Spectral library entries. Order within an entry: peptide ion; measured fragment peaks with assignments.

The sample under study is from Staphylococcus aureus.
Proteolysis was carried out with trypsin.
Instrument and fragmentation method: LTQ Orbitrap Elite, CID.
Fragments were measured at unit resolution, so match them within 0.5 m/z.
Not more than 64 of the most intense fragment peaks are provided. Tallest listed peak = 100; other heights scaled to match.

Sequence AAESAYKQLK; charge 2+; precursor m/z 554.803
260.19 <5.3> y2
272.10 <7.5> b3
298.13 <6.2>
370.41 <8.6>
371.35 <12.8> y3-NH3
388.53 <6.8>
412.36 <7.6>
419.36 <33.7> y7(2+)
419.97 <7.6>
429.53 <5.5>
431.26 <4.5>
441.09 <4.3>
443.00 <5.1>
448.37 <5.3>
466.52 <4.8>
467.83 <6.2>
469.73 <4.7>
474.99 <71.8>
475.75 <5.2>
483.10 <8.9>
483.79 <57.1> y8(2+)
484.50 <18.8>
489.06 <4.3>
489.84 <7.1>
491.67 <4.8>
498.15 <11.8>
500.78 <6.0>
508.52 <8.6>
511.72 <8.2>
516.43 <20.8> y4
517.41 <8.0> y4 isotope
519.24 <46.0> y9(2+)
519.92 <23.9>
522.63 <4.9>
524.41 <13.1>
528.22 <7.0>
531.96 <9.9>
533.46 <7.3>
536.80 <50.1>
537.67 <16.9>
545.79 <100.0> prec-H2O(2+)
546.79 <9.6>
572.71 <7.3>
593.28 <17.6> b6
661.49 <4.4>
679.44 <63.1> y5
680.52 <15.1> y5 isotope
687.88 <6.3>
707.30 <5.0>
721.11 <5.8>
750.55 <24.6> y6
751.50 <5.7> y6 isotope
802.57 <11.6>
819.55 <4.5> y7-H2O
820.49 <4.4>
837.49 <67.6> y7
838.48 <21.9> y7 isotope
849.76 <9.1>
850.56 <13.3>
944.71 <4.4>
962.51 <23.0> b9
963.66 <10.8> b9 isotope
966.64 <24.9> y8
967.63 <15.1> y8 isotope
Confidence: 0.99

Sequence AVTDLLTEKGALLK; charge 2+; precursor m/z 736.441
501.52 <9.5> y5
543.34 <16.3>
601.16 <10.1> y11(2+)
618.70 <13.1>
621.65 <10.3>
629.38 <17.5> y6
642.90 <13.0>
651.63 <69.3> y12(2+)
665.00 <21.3>
665.96 <10.9>
675.19 <10.3>
675.98 <21.3>
683.36 <16.0>
686.43 <9.1>
690.62 <26.3>
691.60 <42.6>
692.63 <17.4>
694.60 <14.1>
695.58 <54.2>
696.53 <25.4>
699.25 <14.6>
700.16 <16.3>
701.12 <20.9>
701.98 <24.0>
703.16 <15.2>
704.44 <14.8>
705.76 <100.0>
706.92 <69.0>
707.66 <17.5>
708.46 <15.3>
709.54 <43.1>
710.35 <12.2>
711.77 <13.7>
712.98 <20.3>
714.00 <46.3>
714.85 <40.6>
716.15 <12.3>
717.47 <9.6>
718.37 <63.0>
719.36 <25.8>
720.20 <9.7>
721.05 <21.6>
721.76 <19.2>
725.56 <9.4>
726.78 <11.5>
727.63 <35.7> prec-H2O(2+)
758.51 <15.9> y7
789.40 <11.6>
840.83 <9.5>
843.53 <10.2> b8
858.31 <9.1>
859.55 <91.8> y8
860.75 <53.7> y8 isotope
870.70 <15.0>
871.94 <13.7>
880.49 <9.4>
894.30 <10.4>
895.12 <11.1>
895.73 <12.9>
900.13 <11.8>
901.05 <27.8>
972.72 <29.0> y9
973.64 <26.6>
1099.71 <9.5> b11
Confidence: 0.99

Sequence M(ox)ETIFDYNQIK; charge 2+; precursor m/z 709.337
259.11 <7.2> b2-H2O
277.09 <19.7> b2
360.15 <12.4> b3-H2O
378.29 <5.8> b3
390.29 <5.5>
445.25 <7.3>
473.22 <13.6> b4-H2O
474.30 <5.6> b4-H2O isotope
514.17 <13.1>
565.32 <7.0>
570.60 <9.3>
571.51 <5.6>
572.95 <14.8>
595.02 <12.3>
595.89 <8.9>
613.07 <5.5>
614.07 <9.0>
615.04 <6.5>
617.15 <7.0>
619.86 <5.6>
620.56 <6.2>
621.30 <7.1> b5-NH3
633.87 <6.6>
637.33 <9.3>
644.64 <10.9>
645.63 <7.0>
647.06 <10.2>
650.43 <5.1>
652.32 <5.3>
653.14 <5.8>
658.44 <6.0>
661.37 <6.6>
662.12 <5.7>
663.05 <21.5>
663.97 <15.1>
665.18 <24.5>
665.94 <12.8>
668.39 <9.5>
673.22 <12.9>
677.48 <18.3>
678.95 <6.1>
680.39 <8.2>
681.18 <7.8>
681.98 <13.9>
683.09 <6.2>
684.72 <5.3>
686.64 <6.3>
687.52 <9.5>
690.18 <11.5>
691.08 <100.0>
691.88 <21.3>
700.33 <61.3> prec-H2O(2+)
701.23 <8.8>
780.51 <22.9> y6
927.52 <64.2> y7
928.56 <26.5> y7 isotope
1026.51 <9.8>
1027.50 <23.9>
1040.53 <22.4> y8
1041.58 <8.2> y8 isotope
1123.73 <7.1> y9-H2O
1141.62 <25.5> y9
1142.66 <7.6> y9 isotope
1271.57 <5.2> b10
Confidence: 0.99